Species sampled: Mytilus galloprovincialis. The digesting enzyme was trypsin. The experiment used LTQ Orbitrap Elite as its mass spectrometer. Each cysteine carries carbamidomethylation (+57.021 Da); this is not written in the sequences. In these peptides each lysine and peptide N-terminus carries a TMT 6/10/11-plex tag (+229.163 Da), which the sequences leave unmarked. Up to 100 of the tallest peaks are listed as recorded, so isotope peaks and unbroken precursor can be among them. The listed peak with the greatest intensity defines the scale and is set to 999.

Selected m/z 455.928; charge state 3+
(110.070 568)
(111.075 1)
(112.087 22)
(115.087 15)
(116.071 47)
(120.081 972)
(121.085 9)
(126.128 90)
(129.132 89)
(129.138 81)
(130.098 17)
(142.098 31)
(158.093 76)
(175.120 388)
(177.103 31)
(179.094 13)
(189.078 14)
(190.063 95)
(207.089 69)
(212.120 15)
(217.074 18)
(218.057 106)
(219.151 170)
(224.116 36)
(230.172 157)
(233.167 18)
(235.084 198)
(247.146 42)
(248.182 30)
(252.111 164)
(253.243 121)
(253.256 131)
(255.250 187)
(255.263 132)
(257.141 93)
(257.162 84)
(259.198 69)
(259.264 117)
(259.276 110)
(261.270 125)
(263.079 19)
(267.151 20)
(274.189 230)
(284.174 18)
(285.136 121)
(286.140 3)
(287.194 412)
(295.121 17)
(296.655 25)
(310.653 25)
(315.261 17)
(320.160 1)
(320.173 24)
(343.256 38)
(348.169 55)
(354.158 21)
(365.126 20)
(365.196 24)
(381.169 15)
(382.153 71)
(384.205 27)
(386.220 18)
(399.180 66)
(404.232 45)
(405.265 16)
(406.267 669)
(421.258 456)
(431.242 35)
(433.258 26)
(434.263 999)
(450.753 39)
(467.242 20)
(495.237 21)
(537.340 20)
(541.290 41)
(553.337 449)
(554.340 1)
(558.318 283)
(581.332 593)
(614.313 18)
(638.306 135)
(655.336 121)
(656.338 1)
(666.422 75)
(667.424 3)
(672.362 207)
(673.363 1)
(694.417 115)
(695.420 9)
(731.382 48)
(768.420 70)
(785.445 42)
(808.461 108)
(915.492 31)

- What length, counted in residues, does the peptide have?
  Its length is 9 residues.

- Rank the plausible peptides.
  {"GFFLNHFVR": "99%"}

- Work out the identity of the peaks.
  {"110.070": "H immonium", "111.075": "H immonium iso1", "112.087": "R-NH3 immonium", "120.081": "F immonium", "121.085": "F immonium iso1", "126.128": "reporter", "129.132": "reporter", "129.138": "reporter", "158.093": "y1-NH3", "175.120": "y1", "219.151": "internal FV-CO", "224.116": "internal NH-CO", "230.172": "tag ion", "247.146": "internal FV", "252.111": "internal NH", "257.141": "internal HF-CO", "257.162": "y2-NH3", "259.198": "a1", "274.189": "y2", "285.136": "internal HF", "286.140": "internal HF iso1", "287.194": "b1", "365.196": "internal LNH", "384.205": "internal HFV", "399.180": "internal NHF", "404.232": "y3-NH3", "406.267": "a2", "421.258": "y3", "434.263": "b2", "541.290": "y4-NH3", "553.337": "a3", "554.340": "a3 iso1", "558.318": "y4", "581.332": "b3", "655.336": "y5-NH3", "656.338": "y5-NH3 iso1", "666.422": "a4", "667.424": "a4 iso1", "672.362": "y5", "673.363": "y5 iso1", "694.417": "b4", "695.420": "b4 iso1", "768.420": "y6-NH3", "785.445": "y6", "808.461": "b5", "915.492": "y7-NH3"}

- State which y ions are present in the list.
  y1, y2, y3, y4, y5 and y6.

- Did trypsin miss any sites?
  No.

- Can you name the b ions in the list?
  b1, b2, b3, b4 and b5.